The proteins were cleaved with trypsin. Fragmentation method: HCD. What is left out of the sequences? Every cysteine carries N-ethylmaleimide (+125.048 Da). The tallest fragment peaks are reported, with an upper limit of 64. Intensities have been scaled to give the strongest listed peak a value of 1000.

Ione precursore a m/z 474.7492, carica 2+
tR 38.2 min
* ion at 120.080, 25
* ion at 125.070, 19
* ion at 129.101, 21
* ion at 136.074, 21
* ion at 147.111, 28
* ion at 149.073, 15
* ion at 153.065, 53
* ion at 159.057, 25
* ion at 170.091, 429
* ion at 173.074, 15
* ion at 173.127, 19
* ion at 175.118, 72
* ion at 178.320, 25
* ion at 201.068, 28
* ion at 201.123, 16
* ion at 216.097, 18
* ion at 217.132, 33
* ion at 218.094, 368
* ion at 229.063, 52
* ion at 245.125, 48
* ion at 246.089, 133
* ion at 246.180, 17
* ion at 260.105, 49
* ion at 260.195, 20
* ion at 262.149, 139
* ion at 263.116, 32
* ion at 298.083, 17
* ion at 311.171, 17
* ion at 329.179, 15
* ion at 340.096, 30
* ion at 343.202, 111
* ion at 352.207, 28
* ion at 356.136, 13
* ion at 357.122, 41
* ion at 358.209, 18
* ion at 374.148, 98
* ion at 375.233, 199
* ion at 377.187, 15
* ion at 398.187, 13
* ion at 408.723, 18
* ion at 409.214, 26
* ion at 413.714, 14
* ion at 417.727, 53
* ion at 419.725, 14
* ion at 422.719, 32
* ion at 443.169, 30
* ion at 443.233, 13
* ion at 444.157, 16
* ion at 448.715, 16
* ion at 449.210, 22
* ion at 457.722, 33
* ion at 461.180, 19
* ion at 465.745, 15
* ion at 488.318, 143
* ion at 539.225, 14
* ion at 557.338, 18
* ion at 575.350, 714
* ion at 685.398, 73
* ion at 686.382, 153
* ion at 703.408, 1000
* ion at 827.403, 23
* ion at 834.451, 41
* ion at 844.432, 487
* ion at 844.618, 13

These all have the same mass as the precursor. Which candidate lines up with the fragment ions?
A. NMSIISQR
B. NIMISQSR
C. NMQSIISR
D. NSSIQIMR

Chosen: C (NMQSIISR).

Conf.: confident
Explained peaks: 703.408 y6+; 575.350 y5+; 218.094 a2+; 375.233 y3+; 686.382 y6-NH3+; 488.318 y4+; 262.149 y2+; 246.089 b2+; 343.202 y6-H2O++; 374.148 b3+; 685.398 y6-H2O+; 175.118 y1+; 417.727 y7++; 229.063 b2-NH3+; 260.105 internal MQ; 245.125 y2-NH3+; 357.122 b3-NH3+; 834.451 y7+; 443.169 b4-H2O+; 352.207 y6++; 409.214 y7-NH3++; 173.127 internal SI-CO; 461.180 b4+; 408.723 y7-H2O++; 557.338 y5-H2O+; 358.209 y3-NH3+; 216.097 internal QS; 311.171 internal QSI-H2O; 444.157 b4-NH3+; 201.123 internal SI; 465.745 precursor-H2O++; 329.179 internal QSI; 356.136 b3-H2O+